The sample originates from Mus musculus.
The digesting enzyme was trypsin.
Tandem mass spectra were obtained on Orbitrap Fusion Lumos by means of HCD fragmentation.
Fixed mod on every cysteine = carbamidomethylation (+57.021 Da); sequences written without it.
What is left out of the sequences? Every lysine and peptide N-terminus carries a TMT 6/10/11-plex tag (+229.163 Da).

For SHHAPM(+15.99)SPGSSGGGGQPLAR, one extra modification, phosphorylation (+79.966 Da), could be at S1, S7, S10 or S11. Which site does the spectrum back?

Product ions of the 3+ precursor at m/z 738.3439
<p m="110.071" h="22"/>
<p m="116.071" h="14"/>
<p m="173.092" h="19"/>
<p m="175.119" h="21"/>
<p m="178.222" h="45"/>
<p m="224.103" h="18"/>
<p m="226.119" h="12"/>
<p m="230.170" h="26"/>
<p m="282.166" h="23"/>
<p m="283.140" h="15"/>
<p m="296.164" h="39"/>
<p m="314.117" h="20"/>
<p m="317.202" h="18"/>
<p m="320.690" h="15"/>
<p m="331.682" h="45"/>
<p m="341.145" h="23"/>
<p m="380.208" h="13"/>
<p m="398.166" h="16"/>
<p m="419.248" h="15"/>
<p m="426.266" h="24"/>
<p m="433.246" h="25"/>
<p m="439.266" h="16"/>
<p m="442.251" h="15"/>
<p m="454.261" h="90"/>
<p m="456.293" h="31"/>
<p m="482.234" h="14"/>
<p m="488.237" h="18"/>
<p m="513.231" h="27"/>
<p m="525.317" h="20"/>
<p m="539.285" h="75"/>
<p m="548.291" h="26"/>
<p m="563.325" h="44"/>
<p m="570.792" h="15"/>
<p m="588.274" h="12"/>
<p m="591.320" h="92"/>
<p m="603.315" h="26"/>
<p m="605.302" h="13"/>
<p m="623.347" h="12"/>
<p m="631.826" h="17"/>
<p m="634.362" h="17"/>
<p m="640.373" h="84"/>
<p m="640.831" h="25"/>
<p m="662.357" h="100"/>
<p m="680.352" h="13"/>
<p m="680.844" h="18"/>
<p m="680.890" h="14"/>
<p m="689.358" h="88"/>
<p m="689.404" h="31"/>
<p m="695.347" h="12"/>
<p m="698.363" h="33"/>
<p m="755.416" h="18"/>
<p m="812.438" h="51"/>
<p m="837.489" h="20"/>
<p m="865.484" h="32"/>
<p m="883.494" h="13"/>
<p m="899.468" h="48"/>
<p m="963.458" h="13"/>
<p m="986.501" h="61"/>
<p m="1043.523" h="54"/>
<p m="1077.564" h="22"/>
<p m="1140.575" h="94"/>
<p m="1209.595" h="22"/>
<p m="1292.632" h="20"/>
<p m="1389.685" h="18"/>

S7 carries the modification: SHHAPM(+15.99)S(+79.97)PGSSGGGGQPLAR. The observation of y11 at 986.501, y12 at 1043.523 and y13 at 1140.575 is consistent with S7 and inconsistent with S10. The ion evidence from y11 at 986.501, y12 at 1043.523 and y13 at 1140.575 matches a modified S7 and not a modification on S11. The assignment to S7 agrees with b2 at 454.261, b3 at 591.320 and b4 at 662.357, while the assignment to S1 does not.

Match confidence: almost certain
Fragment ions: 110.071 (Imm-H) | 175.119 (y1) | 226.119 (internal QP) | 230.170 (intact tag) | 283.140 (internal GQP) | 296.164 (b3^2) | 317.202 (b1) | 331.682 (b4^2) | 380.208 (b5^2) | 426.266 (a2) | 439.266 (y4-17) | 454.261 (b2) | 456.293 (y4) | 488.237 (b7-98^2) | 563.325 (a3) | 570.792 (y13^2) | 591.320 (b3) | 605.302 (y14-98^2) | 634.362 (a4) | 662.357 (b4) | 755.416 (y8) | 812.438 (y9) | 899.468 (y10) | 986.501 (y11) | 1043.523 (y12) | 1140.575 (y13) | 1209.595 (y14-98)